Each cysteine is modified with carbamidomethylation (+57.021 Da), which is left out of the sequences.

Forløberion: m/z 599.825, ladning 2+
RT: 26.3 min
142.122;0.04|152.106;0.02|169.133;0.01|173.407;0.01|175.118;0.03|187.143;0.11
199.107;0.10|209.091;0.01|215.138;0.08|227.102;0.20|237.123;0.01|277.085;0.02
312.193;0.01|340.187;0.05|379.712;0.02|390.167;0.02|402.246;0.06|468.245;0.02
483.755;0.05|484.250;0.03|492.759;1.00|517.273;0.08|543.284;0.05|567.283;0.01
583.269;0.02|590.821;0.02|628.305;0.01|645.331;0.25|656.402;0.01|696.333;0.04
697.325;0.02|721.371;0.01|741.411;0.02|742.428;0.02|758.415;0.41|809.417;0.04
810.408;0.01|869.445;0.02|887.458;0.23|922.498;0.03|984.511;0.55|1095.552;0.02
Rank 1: LTPEIQDNIR
Match confidence: firm, 99%
Molecular formula: C51H87N15O18 | Share of listed intensity explained: 91% | Backbone bonds with an ion: 8 of 9 | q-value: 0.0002 | Protein match: L-glyceraldehyde 3-phosphate reductase (gpr1, A0A0D8FWV0) | Residues: 306-315 | Species: Ferrimicrobium acidiphilum | Observed mass: 1197.635 Da | Residues whose order the peaks leave open: N8-I9
Identified fragments: y1 at 175.118 | y3 at 402.246 | y4 at 517.273 | y5 at 645.331 | y6 at 758.415 | y6++ at 379.712 | y7 at 887.458 | y8 at 984.511 | y8++ at 492.759 | y9++ at 543.284 | b2 at 215.138 | b3 at 312.193 | y5-NH3 at 628.305 | y7-H2O at 869.445 | y8-H2O++ at 483.755 | y8-NH3++ at 484.250 | a2 at 187.143 | precursor-H2O++ at 590.821 | int(TP) at 199.107 | int(PE-H2O) at 209.091 | int(PE) at 227.102 | int(PEI) at 340.187 | int(PEIQ) at 468.245 | int(PEIQD) at 583.269

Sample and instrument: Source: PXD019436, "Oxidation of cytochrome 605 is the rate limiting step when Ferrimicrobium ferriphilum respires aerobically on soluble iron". The specimen is from Ferrimicrobium acidiphilum DSM 19497. Experimental condition: strain: DSM 19497; material: cells. Enzymatic digestion was performed using trypsin. The peptide ions were fragmented by HCD; the mass spectrometer was Orbitrap Fusion.